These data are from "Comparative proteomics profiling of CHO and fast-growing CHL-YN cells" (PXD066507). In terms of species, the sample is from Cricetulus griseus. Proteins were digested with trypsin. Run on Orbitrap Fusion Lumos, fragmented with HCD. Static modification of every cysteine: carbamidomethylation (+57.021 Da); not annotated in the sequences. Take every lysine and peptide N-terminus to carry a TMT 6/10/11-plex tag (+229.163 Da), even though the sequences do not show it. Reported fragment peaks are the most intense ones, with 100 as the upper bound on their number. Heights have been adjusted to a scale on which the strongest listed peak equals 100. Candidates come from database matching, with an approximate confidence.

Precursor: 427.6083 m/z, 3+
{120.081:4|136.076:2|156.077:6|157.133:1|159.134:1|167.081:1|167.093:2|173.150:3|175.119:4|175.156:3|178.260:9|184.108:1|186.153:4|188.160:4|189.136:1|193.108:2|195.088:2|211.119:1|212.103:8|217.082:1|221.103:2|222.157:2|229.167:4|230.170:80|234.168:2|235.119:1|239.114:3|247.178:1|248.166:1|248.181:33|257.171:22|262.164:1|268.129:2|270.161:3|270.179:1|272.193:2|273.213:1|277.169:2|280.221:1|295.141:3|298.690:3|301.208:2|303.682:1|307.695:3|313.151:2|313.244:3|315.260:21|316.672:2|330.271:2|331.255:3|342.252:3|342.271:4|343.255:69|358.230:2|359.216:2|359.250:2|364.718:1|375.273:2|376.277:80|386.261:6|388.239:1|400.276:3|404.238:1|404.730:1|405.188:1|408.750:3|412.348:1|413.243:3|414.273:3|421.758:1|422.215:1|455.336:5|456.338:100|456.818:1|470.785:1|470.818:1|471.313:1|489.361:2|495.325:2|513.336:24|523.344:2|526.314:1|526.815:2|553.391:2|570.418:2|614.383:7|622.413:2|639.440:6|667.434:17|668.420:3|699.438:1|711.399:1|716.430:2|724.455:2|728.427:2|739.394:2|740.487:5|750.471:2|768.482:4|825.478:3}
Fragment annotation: 376.28 y1; 513.34 y2; 257.17 y2++; 614.38 y3; 307.70 y3++; 728.43 y4; 364.72 y4++; 825.48 y5; 413.24 y5++; 343.26 b1; 456.34 b2; 553.39 b3; 667.43 b4; 768.48 b5; 359.25 y1-NH3; 495.33 y2-H2O; 298.69 y3-H2O++; 711.40 y4-NH3; 404.24 y5-H2O++; 404.73 y5-NH3++; 750.47 b5-H2O; 315.26 a1; 639.44 a4; 740.49 a5; 184.11 int. PN-CO; 211.12 int. TH-CO; 212.10 int. PN; 221.10 int. TH-H2O; 239.11 int. TH; 295.14 int. PNT-H2O; 313.15 int. PNT; 230.17 intact tag
Call: LLPNTHK
Conf.: confident
Elemental formula: C53[13C]8H103N13[15N]2O14; Share of listed intensity explained: 72%; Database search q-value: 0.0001; Neutral mass: 1279.803 Da; Stretches of unproven order: none